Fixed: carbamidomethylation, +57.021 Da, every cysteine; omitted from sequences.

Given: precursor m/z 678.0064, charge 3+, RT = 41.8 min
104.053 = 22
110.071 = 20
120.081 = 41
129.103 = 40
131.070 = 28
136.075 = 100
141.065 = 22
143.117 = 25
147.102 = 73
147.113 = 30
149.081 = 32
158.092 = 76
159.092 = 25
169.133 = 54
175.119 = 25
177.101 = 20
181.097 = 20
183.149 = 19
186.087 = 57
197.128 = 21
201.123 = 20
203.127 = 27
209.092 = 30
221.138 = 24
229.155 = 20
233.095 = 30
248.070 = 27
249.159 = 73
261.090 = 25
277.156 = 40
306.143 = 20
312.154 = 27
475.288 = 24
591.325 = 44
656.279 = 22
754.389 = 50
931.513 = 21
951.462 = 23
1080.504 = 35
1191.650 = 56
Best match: NAGGSMSHVPLNIYGYPVR (confidence 90%)
Mods: none
Formula: C90H138N26O26S
Theoretical neutral mass: 2030.9996 Da
Precursor error: -1.1 ppm
Share of listed intensity explained: 32%
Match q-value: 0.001
Measured neutral mass: 2030.997 Da
Fragment matches:
imm. M: 104.053
imm. H: 110.071
imm. Y: 136.075
a2: 158.092
y1: 175.119
b2: 186.087
y5: 591.325
y6: 754.389
y10: 1191.650

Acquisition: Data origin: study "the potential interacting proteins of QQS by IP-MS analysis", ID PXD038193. Sample: Arabidopsis thaliana. Experimental condition: material: anthers; time: flower stage 12-15; genotype: wild type; extract: anti-FLAG immunoprecipitation. The digesting enzyme was trypsin. Measured on LTQ (HCD).